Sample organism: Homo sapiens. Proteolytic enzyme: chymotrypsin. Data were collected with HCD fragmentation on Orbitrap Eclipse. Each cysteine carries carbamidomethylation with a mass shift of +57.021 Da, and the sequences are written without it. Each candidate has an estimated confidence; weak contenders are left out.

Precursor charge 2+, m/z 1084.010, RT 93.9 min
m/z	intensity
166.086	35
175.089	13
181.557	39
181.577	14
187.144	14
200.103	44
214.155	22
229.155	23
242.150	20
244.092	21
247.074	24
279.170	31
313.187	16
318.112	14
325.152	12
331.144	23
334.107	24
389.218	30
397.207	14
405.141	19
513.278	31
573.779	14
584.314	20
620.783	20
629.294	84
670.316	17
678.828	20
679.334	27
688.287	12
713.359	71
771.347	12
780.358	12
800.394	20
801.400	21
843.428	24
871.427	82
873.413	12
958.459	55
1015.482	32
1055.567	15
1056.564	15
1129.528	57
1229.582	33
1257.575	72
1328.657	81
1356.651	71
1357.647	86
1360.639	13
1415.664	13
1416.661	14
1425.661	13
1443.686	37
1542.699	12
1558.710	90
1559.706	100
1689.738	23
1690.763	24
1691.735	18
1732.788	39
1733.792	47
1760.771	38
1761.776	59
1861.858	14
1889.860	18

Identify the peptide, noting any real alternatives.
{"DQLRAESASGNQVSDMAQLF": "99%"}

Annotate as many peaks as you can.
| m/z | ion |
|---|---|
| 1559.71 | b15+ isotope |
| 1558.71 | b15+ |
| 1357.65 | b13+ isotope |
| 629.29 | b12++ |
| 871.43 | b8+ |
| 1328.66 | a13+ |
| 1257.58 | b12+ |
| 1356.65 | b13+ |
| 713.36 | b6+ |
| 1761.78 | b17+ isotope |
| 1129.53 | b11+ |
| 958.46 | b9+ |
| 1733.79 | a17+ isotope |
| 200.10 | AQ internal |
| 1732.79 | a17+ |
| 1760.77 | b17+ |
| 1443.69 | b14+ |
| 166.09 | y1+ |
| 1229.58 | a12+ |
| 1015.48 | b10+ |
| 513.28 | b4+ |
| 279.17 | y2+ |
| 389.22 | y3-H2O+ |
| 679.33 | b13++ isotope |
| 334.11 | SDM internal |
| 843.43 | a8+ |
| 247.07 | DM internal |
| 1689.74 | b16+ |
| 331.14 | MAQ internal |
| 214.16 | QL-CO internal |
| 244.09 | b2+ |
| 678.83 | b13++ |
| 584.31 | b5+ |
| 242.15 | QL internal |
| 800.39 | b7+ |
| 620.78 | b12-NH3++ |
| 405.14 | SDMA internal |
| 670.32 | b13-NH3++ |
| 313.19 | AQL internal |
| 318.11 | DMA internal |
| 1425.66 | b14-H2O+ |
| 771.35 | b15-NH3++ |